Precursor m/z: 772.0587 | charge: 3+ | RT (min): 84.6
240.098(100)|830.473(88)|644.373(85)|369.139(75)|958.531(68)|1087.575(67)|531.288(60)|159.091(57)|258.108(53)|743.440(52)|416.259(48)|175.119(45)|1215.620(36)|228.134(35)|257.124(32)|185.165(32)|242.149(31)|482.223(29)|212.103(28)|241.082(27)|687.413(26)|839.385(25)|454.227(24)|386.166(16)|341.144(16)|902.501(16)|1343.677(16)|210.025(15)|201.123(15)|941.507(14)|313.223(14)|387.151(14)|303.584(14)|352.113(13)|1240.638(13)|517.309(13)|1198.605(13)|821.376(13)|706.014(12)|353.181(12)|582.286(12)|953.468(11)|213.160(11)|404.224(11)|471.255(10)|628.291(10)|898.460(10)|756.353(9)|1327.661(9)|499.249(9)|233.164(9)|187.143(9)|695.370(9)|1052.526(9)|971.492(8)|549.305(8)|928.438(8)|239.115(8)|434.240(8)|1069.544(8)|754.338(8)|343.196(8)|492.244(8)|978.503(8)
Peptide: EQELQQTLQQEQSVLDQLR via the M+1 peak
Certainty: fairly confident
Mods: none
Monoisotopic mass: 2312.1608 Da
Bonds covered: 12 of 18
Protein: Plectin (PLEC, Q15149)
Assignments:
ion	m/z
y1+	175.119
int(VL-CO)	185.165
int(VL)	213.160
b2-H2O+	240.098
b2-NH3+	241.082
int(LQ)	242.149
int(QQ)	257.124
b2+	258.108
int(QTL)	343.196
b3-H2O+	369.139
int(QQE)	386.166
b3+	387.151
y3+	416.259
y8-NH3++	471.255
b4-H2O+	482.223
int(QELQ)	499.249
y4+	531.288
b5+	628.291
y5+	644.373
y6+	743.440
b6+	756.353
y7+	830.473
b7-H2O+	839.385
y15-H2O++	898.460
y8-NH3+	941.507
y8+	958.531
y9+	1087.575
y10-NH3+	1198.605

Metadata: The biological source of the sample is Homo sapiens. Recorded for this sample: strain: primary adipose-derived stem cells; medium: StemPro E8 serum- and albumin-free medium; time: 24 h preconditioning; method: nanoUPLC C18 reversed phase, Q Exactive Plus, positive mode, label-free. Proteolysis was carried out with trypsin. Which fragmentation method? HCD.